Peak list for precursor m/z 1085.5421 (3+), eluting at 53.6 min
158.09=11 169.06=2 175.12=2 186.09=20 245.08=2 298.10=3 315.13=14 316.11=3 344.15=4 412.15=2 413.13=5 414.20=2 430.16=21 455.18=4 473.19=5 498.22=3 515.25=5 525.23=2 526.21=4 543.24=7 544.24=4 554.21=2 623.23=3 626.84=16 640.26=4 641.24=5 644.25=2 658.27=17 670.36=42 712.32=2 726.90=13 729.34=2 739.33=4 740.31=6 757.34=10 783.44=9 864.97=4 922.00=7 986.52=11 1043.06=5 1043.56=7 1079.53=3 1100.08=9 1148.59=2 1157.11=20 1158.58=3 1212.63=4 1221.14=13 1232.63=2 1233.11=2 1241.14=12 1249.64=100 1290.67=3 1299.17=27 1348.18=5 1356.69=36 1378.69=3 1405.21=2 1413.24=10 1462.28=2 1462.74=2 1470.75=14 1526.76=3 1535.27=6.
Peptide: NAEDLDVGQNNIENYIISPNSYFRVLTR 99%
Theoretical neutral mass: 3253.6004 Da; Precursor error: +1.3 ppm; Matched intensity: 89%; Order not shown by the fragments: N1-A2, Q9-N10, P19-T27
What each peak is:
a2 158.09
b2-NH3 169.06
y1 175.12
b2 186.09
int(ED) 245.08
b3-NH3 298.10
b3 315.13
int(DLD) 344.15
b4-H2O 412.15
b4-NH3 413.13
b4 430.16
int(EDLD) 473.19
a5 515.25
b5-H2O 525.23
b5-NH3 526.21
b5 543.24
y10++ 626.84
b6-H2O 640.26
b6-NH3 641.24
b6 658.27
y11++ 670.36
y12++ 726.90
a7 729.34
b7-H2O 739.33
b7-NH3 740.31
b7 757.34
y13++ 783.44
y14++ 864.97
y15++ 922.00
y16++ 986.52
y17++ 1043.06
y17++ iso1 1043.56
precursor-H2O+++ 1079.53
y18++ 1100.08
y19-NH3++ 1148.59
y20-NH3++ 1212.63
y20++ 1221.14
y21-NH3++ 1241.14
y21++ 1249.64
y22-NH3++ 1290.67
y22++ 1299.17
y23-NH3++ 1348.18
y23++ 1356.69
y24++ 1413.24
y25++ 1470.75
y26-NH3++ 1526.76
y26++ 1535.27

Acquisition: Sample details: run type: standard. Ion dissociation was performed by HCD. These are synthetic peptides, not a digest.